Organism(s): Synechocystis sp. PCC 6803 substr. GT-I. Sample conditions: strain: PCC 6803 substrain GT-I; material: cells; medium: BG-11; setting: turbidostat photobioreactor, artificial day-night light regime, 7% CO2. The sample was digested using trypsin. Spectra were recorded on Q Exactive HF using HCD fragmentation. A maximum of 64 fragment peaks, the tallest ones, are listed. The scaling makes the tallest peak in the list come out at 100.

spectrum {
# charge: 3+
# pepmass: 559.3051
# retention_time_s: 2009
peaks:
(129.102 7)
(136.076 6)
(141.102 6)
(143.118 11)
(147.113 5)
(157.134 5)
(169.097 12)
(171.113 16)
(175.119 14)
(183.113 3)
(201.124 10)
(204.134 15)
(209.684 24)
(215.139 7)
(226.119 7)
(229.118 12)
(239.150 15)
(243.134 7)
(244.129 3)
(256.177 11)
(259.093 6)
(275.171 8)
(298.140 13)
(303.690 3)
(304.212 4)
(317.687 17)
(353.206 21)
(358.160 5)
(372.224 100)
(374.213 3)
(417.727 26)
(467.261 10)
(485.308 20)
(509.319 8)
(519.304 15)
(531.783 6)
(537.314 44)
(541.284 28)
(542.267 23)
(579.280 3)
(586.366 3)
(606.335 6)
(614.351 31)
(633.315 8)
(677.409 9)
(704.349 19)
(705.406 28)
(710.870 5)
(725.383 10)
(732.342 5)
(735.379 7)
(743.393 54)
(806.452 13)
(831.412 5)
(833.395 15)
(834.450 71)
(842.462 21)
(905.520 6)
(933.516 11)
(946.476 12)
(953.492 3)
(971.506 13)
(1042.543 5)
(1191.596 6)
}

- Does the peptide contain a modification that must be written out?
  Modifications to report: none.

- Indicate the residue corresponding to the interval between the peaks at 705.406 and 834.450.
  The difference is 129.044, which corresponds to glutamate (E), residue mass 129.043.

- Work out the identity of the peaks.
  147.113 is y1; 204.134 is y2; 275.171 is y3; 372.224 is y4; 485.308 is y5; 614.351 is y6; 743.393 is y7; 842.462 is y8; 971.506 is y9; 1042.543 is y10; 710.870 is y14 2+; 256.177 is b2; 537.314 is b5; 317.687 is b6 2+; 705.406 is b7; 353.206 is b7 2+; 834.450 is b8; 417.727 is b8 2+; 933.516 is b9; 467.261 is b9 2+; 531.783 is b10 2+; 1191.596 is b11; 129.102 is y1-H2O; 725.383 is y7-H2O; 953.492 is y9-H2O; 239.150 is b2-NH3; 519.304 is b5-H2O; 509.319 is a5; 677.409 is a7; 806.452 is a8; 905.520 is a9; 141.102 is internal PA-CO; 169.097 is internal PA; 201.124 is internal EV-CO; 215.139 is internal EL-CO; 226.119 is internal PAG; 229.118 is internal EV; 243.134 is internal EL; 259.093 is internal EE; 298.140 is internal PAE; 358.160 is internal EVE; 579.280 is internal PPSPAE

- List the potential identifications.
  VRPPSPAEVEELPAGK (confidence 0.99)

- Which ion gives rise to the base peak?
  The ion observed at m/z 372.224 is y4. It represents the last 4 residues (PAGK), charge 1+.

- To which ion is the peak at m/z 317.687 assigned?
  Identity of m/z 317.687: b6 2+ - the first 6 residues (VRPPSP), charge 2+.

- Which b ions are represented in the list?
  b2, b5, b6, b7, b8, b9, b10 and b11.

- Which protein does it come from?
  NAD(P) transhydrogenase subunit alpha (pntA, P73496), residues 93 to 108.